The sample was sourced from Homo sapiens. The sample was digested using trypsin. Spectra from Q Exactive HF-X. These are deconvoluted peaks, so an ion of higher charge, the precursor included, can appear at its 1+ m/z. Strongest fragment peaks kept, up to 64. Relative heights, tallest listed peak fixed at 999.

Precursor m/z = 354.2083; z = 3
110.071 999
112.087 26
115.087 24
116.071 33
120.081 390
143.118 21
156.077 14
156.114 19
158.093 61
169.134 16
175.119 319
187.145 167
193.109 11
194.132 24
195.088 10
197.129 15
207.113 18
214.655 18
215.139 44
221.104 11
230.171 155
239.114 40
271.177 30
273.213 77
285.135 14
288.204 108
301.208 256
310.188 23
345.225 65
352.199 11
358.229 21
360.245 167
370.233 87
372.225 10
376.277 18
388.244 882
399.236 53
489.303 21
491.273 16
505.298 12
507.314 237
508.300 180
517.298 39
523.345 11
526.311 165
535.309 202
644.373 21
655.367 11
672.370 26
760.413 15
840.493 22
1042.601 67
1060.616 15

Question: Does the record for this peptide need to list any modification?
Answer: Yes, it is modified: a TMT 6/10/11-plex tag on the N-terminus.

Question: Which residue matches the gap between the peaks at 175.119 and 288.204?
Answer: Here the gap is 113.085, a match for leucine or isoleucine (L/I) with its residue mass of 113.084.

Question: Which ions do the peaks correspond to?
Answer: imm(H) 110.071 | b2 388.244 | imm(F) 120.081 | y1 175.119 | b1 301.208 | a3 507.314 | b3 535.309 | y4-H2O 508.300 | internal TI-CO 187.145 | a2 360.245 | y4 526.311 | tag ion 230.171 | y2 288.204 | b2-H2O 370.233 | a1 273.213 | y1-NH3 158.093 | internal TI 215.139 | internal HT 239.114 | b3-H2O 517.298 | y2-NH3 271.177 | imm(R-NH3) 112.087 | b4 672.370 | a4 644.373 | internal TI-H2O 197.129 | parent 1060.616 | y6 760.413 | internal FH 285.135 | internal HT-H2O 221.104 | y5-H2O 655.367 | internal HTI 352.199 | y3-NH3 372.225

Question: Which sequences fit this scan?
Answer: [TMT6plex]-ASFHTIR (99%)

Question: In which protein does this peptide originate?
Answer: ELL-associated factor 1 (EAF1, Q96JC9), residues 28 to 34.

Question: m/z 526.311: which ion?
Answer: At m/z 526.311 the ion is y4, which denotes the last 4 residues (HTIR), charge 1+.